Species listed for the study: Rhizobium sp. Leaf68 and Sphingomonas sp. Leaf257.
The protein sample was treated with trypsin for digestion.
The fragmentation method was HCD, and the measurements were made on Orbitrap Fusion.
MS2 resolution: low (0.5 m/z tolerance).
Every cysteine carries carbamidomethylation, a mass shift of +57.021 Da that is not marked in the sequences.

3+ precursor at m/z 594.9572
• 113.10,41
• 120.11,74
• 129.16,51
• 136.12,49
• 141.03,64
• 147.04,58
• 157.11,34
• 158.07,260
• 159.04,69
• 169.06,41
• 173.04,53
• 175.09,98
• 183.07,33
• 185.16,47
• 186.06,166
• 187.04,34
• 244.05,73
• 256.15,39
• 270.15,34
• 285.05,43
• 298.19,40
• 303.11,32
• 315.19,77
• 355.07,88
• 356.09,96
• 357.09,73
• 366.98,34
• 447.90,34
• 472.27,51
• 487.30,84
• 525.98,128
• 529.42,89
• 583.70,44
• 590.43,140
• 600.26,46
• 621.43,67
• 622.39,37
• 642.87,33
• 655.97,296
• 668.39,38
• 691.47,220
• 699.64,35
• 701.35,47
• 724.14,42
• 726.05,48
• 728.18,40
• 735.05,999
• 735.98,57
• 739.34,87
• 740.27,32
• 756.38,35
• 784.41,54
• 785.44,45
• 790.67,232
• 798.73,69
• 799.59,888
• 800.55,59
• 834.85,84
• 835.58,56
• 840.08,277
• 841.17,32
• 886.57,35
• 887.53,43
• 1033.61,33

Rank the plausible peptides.
NAESAMEFFRLPTNR (firm)

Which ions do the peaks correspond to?
y12++ 735.05 | y13++ 799.59 | y10++ 655.97 | a2 or y1-NH3 158.07 | y13-H2O++ 790.67 | y11++ 691.47 | b2 186.06 | y9++ 590.43 | y8++ 525.98 | y1 175.09 | y4 487.30 | y14++ 834.85 | b3 315.19 | F immonium 120.11 | y5 600.26 | b2-NH3 169.06 | b3-NH3 298.19 | y6 756.38 | y1-H2O 157.11

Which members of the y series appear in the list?
y1, y4, y5, y6, y8, y9, y10, y11, y12, y13 and y14.

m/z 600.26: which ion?
Assignment for m/z 600.26: y5, i.e. the last 5 residues (LPTNR), charge 1+.